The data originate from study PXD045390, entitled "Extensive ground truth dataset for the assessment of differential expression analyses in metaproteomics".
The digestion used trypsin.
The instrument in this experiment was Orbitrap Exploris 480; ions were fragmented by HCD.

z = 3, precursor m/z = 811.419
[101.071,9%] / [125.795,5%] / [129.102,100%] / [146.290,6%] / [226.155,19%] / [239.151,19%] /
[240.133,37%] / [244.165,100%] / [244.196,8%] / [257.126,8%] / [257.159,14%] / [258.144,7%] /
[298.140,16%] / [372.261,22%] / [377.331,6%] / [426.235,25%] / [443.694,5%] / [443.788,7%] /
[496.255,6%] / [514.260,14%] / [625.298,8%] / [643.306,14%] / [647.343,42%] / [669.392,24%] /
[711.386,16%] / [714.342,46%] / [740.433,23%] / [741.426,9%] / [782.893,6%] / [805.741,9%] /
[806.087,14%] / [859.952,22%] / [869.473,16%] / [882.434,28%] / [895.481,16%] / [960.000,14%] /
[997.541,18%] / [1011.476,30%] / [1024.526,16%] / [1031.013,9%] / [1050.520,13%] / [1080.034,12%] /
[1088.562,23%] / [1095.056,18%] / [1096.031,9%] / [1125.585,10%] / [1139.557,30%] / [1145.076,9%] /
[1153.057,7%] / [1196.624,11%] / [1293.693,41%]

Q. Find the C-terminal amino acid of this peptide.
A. That is lysine (K).

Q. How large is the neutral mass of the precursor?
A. It comes to 2431.235 Da, via (m/z − 1.00728) × 3.

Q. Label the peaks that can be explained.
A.
ion	m/z
y2 +PK	244.165
y3 +K	372.261
y6 +PAE	669.392
y7 +A	740.433
y8 +E	869.473
y9 +Q	997.541
y10 +Q	1125.585
y11 +A	1196.624
y12 +P	1293.693
y12^2+	647.343
y13^2+ +K	711.386
y16^2+ +PAE	859.952
y17^2+ +A	895.481
y18^2+ +E	960.000
y19^2+ +E	1024.526
y20^2+ +Q	1088.562
b2 +KQ	257.159
b4 +QE	514.260
b5 +E	643.306
b6 +A	714.342
b8 +PA	882.434
b9 +E	1011.476
b10 +K	1139.557
b19^2+	1031.013
b20^2+ +K	1095.056
y1-18	129.102
y2-18	226.155
y8-18^2+	426.235
y20-17^2+	1080.034
b2-18	239.151
b2-17	240.133
b4-18	496.255
b5-18	625.298
prec-17^3+	805.741
internal QQ	257.126
internal EK	258.144
internal EAP	298.140
Q immonium	101.071

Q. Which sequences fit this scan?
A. KQQEEAPAEKPAQQEAPAEKPK
Confidence: secure, 99%

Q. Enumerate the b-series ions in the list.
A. b2, b4, b5, b6, b8, b9, b10, b19 and b20.

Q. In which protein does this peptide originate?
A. OmpA family protein (RL2752, Q1MFN3, Rhizobium johnstonii), residues 67 to 88; the same sequence is also encoded elsewhere (other genes: 1).

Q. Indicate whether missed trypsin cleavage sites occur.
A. 1, C-terminal to K1.